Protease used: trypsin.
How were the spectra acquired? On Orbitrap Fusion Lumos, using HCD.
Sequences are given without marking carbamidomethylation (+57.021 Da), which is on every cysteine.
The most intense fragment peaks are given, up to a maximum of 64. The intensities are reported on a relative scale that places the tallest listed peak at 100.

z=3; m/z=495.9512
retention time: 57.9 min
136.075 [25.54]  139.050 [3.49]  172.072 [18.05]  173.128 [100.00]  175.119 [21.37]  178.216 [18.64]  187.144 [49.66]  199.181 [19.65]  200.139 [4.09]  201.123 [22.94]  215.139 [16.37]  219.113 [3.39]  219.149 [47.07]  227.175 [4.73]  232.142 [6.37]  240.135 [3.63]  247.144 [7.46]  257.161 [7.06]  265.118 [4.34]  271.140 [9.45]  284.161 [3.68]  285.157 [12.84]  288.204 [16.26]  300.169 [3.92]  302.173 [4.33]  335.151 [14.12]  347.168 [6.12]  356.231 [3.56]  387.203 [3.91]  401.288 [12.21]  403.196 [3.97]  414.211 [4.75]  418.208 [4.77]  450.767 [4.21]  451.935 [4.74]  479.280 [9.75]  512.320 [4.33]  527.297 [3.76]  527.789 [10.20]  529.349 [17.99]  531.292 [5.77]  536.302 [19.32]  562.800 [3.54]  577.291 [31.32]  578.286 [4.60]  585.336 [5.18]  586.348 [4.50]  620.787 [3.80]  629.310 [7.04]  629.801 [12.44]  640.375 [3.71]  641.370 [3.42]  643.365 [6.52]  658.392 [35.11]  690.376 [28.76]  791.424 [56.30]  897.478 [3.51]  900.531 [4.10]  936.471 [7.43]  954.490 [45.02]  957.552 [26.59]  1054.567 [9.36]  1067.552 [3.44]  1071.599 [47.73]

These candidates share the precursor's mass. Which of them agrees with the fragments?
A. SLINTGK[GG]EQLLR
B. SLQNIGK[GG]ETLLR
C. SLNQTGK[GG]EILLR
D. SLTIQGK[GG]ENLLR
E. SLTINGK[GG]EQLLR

Option E, SLTINGK[GG]EQLLR. Number of matched b and y ions: 11 for A, 5 for B, 6 for C, 8 for D and 14 for E.

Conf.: very high
Identified fragments:
172.072 int NG
173.128 a2
175.119 y1
187.144 int LT-CO
199.181 int LL-CO
201.123 b2
215.139 int LT
227.175 int LL
284.161 b3-H2O
285.157 int ING
288.204 y2
300.169 int GK[GG]
302.173 b3
401.288 y3
414.211 int NGK[GG]
450.767 y6(2+)
479.280 y7(2+)
512.320 y4-NH3
527.297 y8-H2O(2+)
527.789 y8-NH3(2+)
529.349 y4
536.302 y8(2+)
640.375 y5-H2O
641.370 y5-NH3
643.365 y10(2+)
658.392 y5
900.531 y6
957.552 y7
1054.567 y8-NH3
1067.552 b9-H2O
1071.599 y8